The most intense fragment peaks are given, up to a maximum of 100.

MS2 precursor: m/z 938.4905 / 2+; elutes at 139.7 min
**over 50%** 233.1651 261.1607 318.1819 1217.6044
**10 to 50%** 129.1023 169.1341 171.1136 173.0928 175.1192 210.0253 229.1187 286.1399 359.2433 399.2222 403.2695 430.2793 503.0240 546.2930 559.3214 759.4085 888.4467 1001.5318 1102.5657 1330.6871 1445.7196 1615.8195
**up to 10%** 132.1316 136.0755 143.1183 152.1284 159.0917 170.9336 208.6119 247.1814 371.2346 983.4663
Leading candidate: FLGLDLDTLEAEEAALR
How sure: very strong, 99%
Lower-ranked matches: none found
Formula: C83H134N20O29
Precursor mass error: +2.1 ppm
Organism: Leishmania tarentolae
Measured neutral mass: 1874.966 Da
Fragment annotation: internal LG-CO 143.12, internal LG 171.11, y1 175.12, internal LD 229.12, a2 233.17, b2 261.16, internal GLD 286.14, b3 318.18, y3 359.24, internal LGLD 399.22, y4 430.28, b5 546.29, y5 559.32, y7 759.41, y8 888.45, y9 1001.53, y10 1102.57, y11 1217.60, y12 1330.69, y13 1445.72, y15 1615.82

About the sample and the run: The study covers Leishmania tarentolae and Trypanosoma cruzi cruzi. Proteolysis: trypsin. Instrument: Q Exactive (fragmentation by HCD).